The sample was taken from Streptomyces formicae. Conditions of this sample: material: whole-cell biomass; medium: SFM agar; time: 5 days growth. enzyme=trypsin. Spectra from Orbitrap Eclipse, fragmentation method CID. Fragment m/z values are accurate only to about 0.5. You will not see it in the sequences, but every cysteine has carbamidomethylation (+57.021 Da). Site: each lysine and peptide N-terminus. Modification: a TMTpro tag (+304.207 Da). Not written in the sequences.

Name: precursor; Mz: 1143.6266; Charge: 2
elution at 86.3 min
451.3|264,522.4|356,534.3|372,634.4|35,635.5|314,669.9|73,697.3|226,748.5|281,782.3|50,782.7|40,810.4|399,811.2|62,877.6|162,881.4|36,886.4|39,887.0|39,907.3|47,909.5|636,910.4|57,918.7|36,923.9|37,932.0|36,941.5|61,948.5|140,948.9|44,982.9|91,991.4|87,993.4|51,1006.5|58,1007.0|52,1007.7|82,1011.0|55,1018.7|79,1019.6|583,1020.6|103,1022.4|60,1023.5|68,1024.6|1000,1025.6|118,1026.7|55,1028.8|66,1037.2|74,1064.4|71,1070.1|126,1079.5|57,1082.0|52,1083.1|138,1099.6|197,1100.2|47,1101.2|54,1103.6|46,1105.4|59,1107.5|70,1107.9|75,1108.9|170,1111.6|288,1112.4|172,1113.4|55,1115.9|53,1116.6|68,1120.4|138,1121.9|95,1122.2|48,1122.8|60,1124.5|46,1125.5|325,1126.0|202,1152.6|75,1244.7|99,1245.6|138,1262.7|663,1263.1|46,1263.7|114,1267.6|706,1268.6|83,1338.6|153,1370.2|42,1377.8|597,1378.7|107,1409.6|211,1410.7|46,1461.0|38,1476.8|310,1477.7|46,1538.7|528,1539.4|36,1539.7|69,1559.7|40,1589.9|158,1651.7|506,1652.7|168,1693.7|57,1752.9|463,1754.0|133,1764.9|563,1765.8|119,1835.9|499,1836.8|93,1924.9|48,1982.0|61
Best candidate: GGDYLVDQDAAEILAK (confident, 99%)
Chemical formula: C89[13C]14H166N20[15N]4O33; Calculated monoisotopic mass: 2285.2400 Da; Precursor error: -0.6 ppm; Explained intensity: 72%; Backbone bonds with an ion: 14 of 15; Neutral mass: 2285.239 Da
Explained peaks:
* 1024.6 = b7
* 1267.6 = b9
* 1262.7 = y9
* 909.5 = b6
* 1377.8 = y10
* 1019.6 = y7
* 1764.9 = b14
* 1538.7 = b12
* 1651.7 = b13
* 1835.9 = b15
* 1752.9 = y13
* 810.4 = b5
* 534.3 = b3
* 522.4 = y2
* 635.5 = y3
* 1476.8 = y11
* 748.5 = y4
* 451.3 = y1
* 697.3 = b4
* 1409.6 = b11
* 1652.7 = b13 isotope
* 877.6 = y5
* 1589.9 = y12
* 1338.6 = b10
* 948.5 = y6
* 1245.6 = y9-NH3
* 1754.0 = y13 isotope
* 1765.8 = b14 isotope
* 1025.6 = b7 isotope
* 1378.7 = y10 isotope
* 1020.6 = y7 isotope
* 1244.7 = y9-H2O
* 1836.8 = b15 isotope
* 1268.6 = b9 isotope
* 1152.6 = b8
* 1116.6 = y8-H2O
* 1006.5 = b7-H2O
* 910.4 = b6 isotope
* 782.3 = a5
* 1924.9 = y15
* 1477.7 = y11 isotope
* 1410.7 = b11 isotope
* 1124.5 = a8
* 881.4 = a6